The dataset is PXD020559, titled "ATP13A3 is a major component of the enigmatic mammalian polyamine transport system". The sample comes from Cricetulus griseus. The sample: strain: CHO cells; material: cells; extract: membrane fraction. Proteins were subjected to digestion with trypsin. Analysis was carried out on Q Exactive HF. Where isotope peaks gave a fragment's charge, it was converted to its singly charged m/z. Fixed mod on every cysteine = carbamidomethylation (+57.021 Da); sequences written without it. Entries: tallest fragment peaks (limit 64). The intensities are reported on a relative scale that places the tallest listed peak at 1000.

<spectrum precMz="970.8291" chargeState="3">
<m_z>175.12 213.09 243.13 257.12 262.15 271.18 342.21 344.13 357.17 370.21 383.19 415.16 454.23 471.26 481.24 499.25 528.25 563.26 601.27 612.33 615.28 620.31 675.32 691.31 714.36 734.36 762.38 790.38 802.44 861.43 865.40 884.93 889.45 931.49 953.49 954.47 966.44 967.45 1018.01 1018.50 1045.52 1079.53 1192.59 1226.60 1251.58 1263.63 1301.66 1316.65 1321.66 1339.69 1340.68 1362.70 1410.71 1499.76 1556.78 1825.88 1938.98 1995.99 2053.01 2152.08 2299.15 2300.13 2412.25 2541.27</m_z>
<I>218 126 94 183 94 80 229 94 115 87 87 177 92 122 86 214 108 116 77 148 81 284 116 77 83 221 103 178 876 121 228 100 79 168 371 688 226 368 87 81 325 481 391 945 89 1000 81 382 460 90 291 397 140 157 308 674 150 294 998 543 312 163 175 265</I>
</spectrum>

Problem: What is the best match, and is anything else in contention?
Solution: AAGGIELFVGGIGPDGHVAFNEPGSSLVSR [99%]

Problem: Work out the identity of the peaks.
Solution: y1 at 175.12; internal PD at 213.09; internal IE at 243.13; b4 at 257.12; y2 at 262.15; a5 at 342.21; b5 at 370.21; internal IGPD at 383.19; a6 at 471.26; b6-H2O at 481.24; b6 at 499.25; b7 at 612.33; y8 at 802.44; y17 2+ at 884.93; y9 at 931.49; y21-H2O 2+ at 1018.01; y21-NH3 2+ at 1018.50; y10 at 1045.52; y11 at 1192.59; y12 at 1263.63; b28-NH3 2+ at 1316.65; y13 at 1362.70; y14 at 1499.76; y15 at 1556.78; y18 at 1825.88; y20 at 1995.99; y21 at 2053.01; y22 at 2152.08; y23 at 2299.15; y24 at 2412.25; y25 at 2541.27